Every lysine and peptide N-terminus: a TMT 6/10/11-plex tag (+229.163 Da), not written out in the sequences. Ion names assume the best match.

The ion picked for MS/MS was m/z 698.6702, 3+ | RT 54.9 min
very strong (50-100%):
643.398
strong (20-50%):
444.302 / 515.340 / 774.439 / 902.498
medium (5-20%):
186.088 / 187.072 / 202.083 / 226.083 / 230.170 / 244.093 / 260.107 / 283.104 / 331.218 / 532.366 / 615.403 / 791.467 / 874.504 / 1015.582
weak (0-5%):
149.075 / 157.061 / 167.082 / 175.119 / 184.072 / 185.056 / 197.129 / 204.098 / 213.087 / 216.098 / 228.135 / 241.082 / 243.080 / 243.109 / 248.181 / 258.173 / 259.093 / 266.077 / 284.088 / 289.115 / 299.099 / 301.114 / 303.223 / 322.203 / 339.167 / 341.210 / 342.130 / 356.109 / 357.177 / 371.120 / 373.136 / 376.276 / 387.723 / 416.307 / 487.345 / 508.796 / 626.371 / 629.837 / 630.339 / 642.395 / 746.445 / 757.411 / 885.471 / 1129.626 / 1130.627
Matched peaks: 204.098 (y2 +QG); 331.218 (b1 +T); 444.302 (b2 +L); 515.340 (b3 +A); 643.398 (b4 +Q); 774.439 (b5 +M); 902.498 (b6 +Q); 1015.582 (b7 +L); 1129.626 (b8 +N); 186.088 (y2-H2O); 187.072 (y2-NH3); 301.114 (y3-NH3); 626.371 (b4-NH3); 757.411 (b5-NH3); 885.471 (b6-NH3); 303.223 (a1); 416.307 (a2); 487.345 (a3); 615.403 (a4); 746.445 (a5); 874.504 (a6); 184.072 (int SN-H2O); 202.083 (int SN); 216.098 (int NE-CO); 226.083 (int NE-H2O); 228.135 (int LN); 241.082 (int EE-H2O); 243.109 (int NQ); 244.093 (int NE); 259.093 (int EE); 260.107 (int QM); 289.115 (int SNS); 339.167 (int LNE-H2O); 357.177 (int LNE); 373.136 (int NEE); 230.170 (tag ion); 1130.627 (b8 iso1)
Match: TLAQMQLNEETSNSNQG (99%)
Modified residues: only the fixed ones
Calculated monoisotopic mass: 2092.9898 Da
Error: -0.5 ppm
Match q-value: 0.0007
Protein match: Acetyl-CoA carboxylase, isoform A (Acc, A1Z784)
Protein positions: 2466-2482
Measured neutral mass: 2092.989 Da

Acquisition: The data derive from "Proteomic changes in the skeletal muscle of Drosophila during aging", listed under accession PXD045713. The specimen is from Drosophila melanogaster. Conditions of this sample: run type: fraction series; strain: w1118; material: thorax (skeletal muscle), male; mixed conditions: age 1 week and 8 weeks; fraction: 15. The peptides result from digestion with trypsin. Spectra were recorded on Orbitrap Fusion using HCD fragmentation.